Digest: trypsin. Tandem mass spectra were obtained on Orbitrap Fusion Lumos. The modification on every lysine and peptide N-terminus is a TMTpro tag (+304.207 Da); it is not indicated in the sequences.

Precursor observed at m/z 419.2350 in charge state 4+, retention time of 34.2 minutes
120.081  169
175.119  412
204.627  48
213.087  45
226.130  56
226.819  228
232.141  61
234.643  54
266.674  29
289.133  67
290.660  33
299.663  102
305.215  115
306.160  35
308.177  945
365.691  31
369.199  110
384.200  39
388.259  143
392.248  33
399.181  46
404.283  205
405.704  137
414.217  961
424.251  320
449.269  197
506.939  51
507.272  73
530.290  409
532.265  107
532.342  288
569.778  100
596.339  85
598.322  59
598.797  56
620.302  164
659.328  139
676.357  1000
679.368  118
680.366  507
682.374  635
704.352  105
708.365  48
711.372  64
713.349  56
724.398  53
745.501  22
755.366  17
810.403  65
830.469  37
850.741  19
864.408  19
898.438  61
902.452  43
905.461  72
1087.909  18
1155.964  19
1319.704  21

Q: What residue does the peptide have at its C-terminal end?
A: Residue: arginine (R).

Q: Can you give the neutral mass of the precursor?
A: The m/z less the proton mass (1.00728), all multiplied by 4, is 1672.911 Da.

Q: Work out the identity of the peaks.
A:
| m/z | ion |
|---|---|
| 120.081 | imm. F |
| 175.119 | y1 |
| 213.087 | int DP |
| 226.130 | y3-NH3^2 |
| 234.643 | y3^2 |
| 299.663 | y4-NH3^2 |
| 305.215 | whole tag |
| 308.177 | y4^2 |
| 365.691 | y5^2 |
| 405.704 | y6-NH3^2 |
| 414.217 | y6^2 |
| 424.251 | b5^2 |
| 530.290 | b7^2 |
| 569.778 | y9-NH3^2 |
| 598.322 | y4-NH3 |
| 620.302 | y10-NH3^2 |
| 713.349 | y5-NH3 |
| 810.403 | y6-NH3 |
| 830.469 | b5-NH3 |

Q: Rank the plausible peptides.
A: LTGRDPDFHRR [secure]
Further peaks fit a co-eluting peptide: SGFQYHGR (3+, m/z 419.22): y2 232.141, y3 369.199, b2 449.269, y4 532.265, b3 596.339, b4 724.398, y7 864.408